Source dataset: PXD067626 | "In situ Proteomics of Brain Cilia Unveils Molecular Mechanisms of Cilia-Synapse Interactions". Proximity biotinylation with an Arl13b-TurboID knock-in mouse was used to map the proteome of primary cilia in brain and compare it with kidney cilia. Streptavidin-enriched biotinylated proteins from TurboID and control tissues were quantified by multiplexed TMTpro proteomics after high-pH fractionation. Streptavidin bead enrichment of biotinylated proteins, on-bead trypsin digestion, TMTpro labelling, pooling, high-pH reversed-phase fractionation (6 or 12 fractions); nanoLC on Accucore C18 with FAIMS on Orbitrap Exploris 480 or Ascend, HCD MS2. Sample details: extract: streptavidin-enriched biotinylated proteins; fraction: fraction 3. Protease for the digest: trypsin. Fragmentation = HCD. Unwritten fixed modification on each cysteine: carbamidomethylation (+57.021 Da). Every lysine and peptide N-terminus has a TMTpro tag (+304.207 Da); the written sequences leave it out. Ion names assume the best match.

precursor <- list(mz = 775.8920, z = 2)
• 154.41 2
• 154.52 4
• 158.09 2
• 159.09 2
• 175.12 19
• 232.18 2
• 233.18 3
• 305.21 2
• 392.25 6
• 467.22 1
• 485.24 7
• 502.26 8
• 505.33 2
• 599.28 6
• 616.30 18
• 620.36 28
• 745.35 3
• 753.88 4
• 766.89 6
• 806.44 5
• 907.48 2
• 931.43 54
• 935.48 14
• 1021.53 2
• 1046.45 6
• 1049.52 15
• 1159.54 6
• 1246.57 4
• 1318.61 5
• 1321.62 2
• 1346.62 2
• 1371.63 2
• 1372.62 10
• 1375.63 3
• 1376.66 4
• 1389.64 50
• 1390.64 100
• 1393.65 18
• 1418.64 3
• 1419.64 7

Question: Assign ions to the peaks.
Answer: 158.09 = y1-NH3, 159.09 = immonium W, 175.12 = y1, 305.21 = tag ion, 392.25 = b1, 485.24 = y4-NH3, 502.26 = y4, 505.33 = b2, 599.28 = y5-NH3, 616.30 = y5, 620.36 = b3, 745.35 = y6, 766.89 = precursor-H2O++, 806.44 = b4, 907.48 = a5, 931.43 = y7, 935.48 = b5, 1021.53 = a6, 1046.45 = y8, 1049.52 = b6, 1159.54 = y9, 1376.66 = b9

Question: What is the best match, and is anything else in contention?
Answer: SLDWENPTER 99%

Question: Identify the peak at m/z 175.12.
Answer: m/z 175.12 is due to y1, that is, the last residue (R), charge 1+.

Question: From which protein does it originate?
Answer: Glycogen debranching enzyme (Agl, F8VPN4), residues 64 to 73.

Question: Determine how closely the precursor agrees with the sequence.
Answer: theoretical_mz=775.8921; error=-0.2 ppm.